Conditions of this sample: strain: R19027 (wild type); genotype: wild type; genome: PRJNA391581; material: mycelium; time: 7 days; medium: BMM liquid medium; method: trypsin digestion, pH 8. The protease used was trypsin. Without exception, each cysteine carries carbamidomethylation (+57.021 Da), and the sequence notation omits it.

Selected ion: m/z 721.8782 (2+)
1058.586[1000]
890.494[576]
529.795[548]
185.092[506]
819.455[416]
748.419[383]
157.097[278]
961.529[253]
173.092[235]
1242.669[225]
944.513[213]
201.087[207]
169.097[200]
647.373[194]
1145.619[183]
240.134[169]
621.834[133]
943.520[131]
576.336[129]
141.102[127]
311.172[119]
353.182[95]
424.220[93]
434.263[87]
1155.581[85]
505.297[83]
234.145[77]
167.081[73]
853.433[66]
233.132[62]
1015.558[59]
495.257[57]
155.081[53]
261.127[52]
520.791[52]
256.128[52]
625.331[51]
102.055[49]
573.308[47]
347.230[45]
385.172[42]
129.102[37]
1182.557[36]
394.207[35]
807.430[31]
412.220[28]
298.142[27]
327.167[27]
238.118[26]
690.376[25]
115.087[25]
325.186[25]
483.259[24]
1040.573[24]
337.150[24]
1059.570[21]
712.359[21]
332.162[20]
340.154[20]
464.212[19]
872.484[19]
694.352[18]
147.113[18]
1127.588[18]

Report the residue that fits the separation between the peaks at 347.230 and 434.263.
The gap comes to 87.033. The residue that fits is serine (S), residue mass 87.032.

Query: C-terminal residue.
K = lysine.

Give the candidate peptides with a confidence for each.
1. AEPSPAAATAAASLSK - 99%

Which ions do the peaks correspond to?
147.113  y1
234.145  y2
347.230  y3
434.263  y4
505.297  y5
576.336  y6
647.373  y7
748.419  y8
819.455  y9
890.494  y10
961.529  y11
1058.586  y12
529.795  y12^2+
1145.619  y13
573.308  y13^2+
1242.669  y14
621.834  y14^2+
201.087  b2
298.142  b3
385.172  b4
129.102  y1-H2O
872.484  y10-H2O
943.520  y11-H2O
944.513  y11-NH3
1040.573  y12-H2O
520.791  y12-H2O^2+
464.212  b5-H2O
173.092  a2
141.102  PA-CO internal
157.097  PS-CO internal
167.081  PS-H2O internal
169.097  PA internal
185.092  PS internal
238.118  SPA-H2O internal
240.134  PAA internal
256.128  SPA internal
311.172  PAAA internal
327.167  SPAA internal
353.182  PSPA internal
412.220  PAAAT internal
424.220  PSPAA internal
483.259  PAAATA internal
495.257  PSPAAA internal
102.055  immonium E

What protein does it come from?
U-box domain-containing protein (SMACR_04077, A0A8S8ZK50), residues 62 to 77.

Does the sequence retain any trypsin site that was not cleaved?
Missed cleavages: none.

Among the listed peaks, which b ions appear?
b2, b3 and b4.